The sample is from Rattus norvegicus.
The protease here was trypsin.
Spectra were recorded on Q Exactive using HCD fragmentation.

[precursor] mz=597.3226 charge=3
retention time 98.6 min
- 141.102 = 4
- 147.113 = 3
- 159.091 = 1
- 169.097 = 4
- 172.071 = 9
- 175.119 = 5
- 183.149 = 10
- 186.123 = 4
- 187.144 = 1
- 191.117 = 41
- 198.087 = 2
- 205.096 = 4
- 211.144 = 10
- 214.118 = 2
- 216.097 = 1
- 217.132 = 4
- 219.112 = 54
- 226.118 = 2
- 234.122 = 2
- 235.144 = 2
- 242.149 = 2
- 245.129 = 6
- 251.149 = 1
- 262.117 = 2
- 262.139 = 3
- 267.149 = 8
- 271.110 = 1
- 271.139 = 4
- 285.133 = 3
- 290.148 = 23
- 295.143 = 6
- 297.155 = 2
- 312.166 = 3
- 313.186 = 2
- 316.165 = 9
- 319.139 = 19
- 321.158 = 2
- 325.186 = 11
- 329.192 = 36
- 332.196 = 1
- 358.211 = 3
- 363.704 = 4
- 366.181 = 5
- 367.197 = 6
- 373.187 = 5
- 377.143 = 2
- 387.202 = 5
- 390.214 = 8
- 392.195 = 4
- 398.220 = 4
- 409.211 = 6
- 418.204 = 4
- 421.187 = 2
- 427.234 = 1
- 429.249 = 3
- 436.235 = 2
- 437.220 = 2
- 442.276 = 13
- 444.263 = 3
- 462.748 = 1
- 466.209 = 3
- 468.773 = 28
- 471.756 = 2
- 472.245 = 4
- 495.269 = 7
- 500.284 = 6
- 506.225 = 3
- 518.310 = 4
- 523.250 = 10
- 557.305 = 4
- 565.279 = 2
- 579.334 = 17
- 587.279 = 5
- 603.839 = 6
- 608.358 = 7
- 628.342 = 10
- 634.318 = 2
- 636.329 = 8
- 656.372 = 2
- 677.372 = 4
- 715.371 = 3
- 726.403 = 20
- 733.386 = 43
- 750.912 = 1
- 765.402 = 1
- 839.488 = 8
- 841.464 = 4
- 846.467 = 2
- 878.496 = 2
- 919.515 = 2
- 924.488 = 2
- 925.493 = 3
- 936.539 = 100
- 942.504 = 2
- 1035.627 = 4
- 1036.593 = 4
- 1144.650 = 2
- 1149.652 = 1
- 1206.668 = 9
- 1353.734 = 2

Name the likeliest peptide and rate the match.
FAAFFGNVPIFHIPGR
Conf.: very high

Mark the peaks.
* 172.07 = int. GN
* 175.12 = y1+
* 183.15 = int. PI-CO
* 186.12 = int. NV-CO
* 191.12 = a2+
* 205.10 = int. FG
* 211.14 = int. PI
* 214.12 = int. NV
* 219.11 = b2+
* 251.15 = int. HI
* 267.15 = int. FF-CO
* 271.14 = int. GNV
* 285.13 = int. FH
* 290.15 = b3+
* 295.14 = int. FF
* 312.17 = y3-NH3+
* 319.14 = int. FGN
* 329.19 = y3+
* 358.21 = int. PIF
* 363.70 = y6++
* 366.18 = int. AFF
* 398.22 = int. IFH
* 418.20 = int. FGNV
* 437.22 = b4+
* 442.28 = y4+
* 466.21 = int. FFGN
* 468.77 = y8++
* 495.27 = int. PIFH
* 518.31 = y9++
* 579.33 = y5+
* 603.84 = y11++
* 608.36 = int. PIFHI
* 677.37 = y12++
* 726.40 = y6+
* 750.91 = y13++
* 839.49 = y7+
* 919.52 = y8-NH3+
* 936.54 = y8+
* 1149.65 = y10+
* 1206.67 = y11+
* 1353.73 = y12+

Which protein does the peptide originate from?
RNA helicase (Dhx38, D4A321), residues 693 to 708.

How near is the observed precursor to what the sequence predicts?
Theory gives m/z 597.3227; the error is then -0.2 ppm.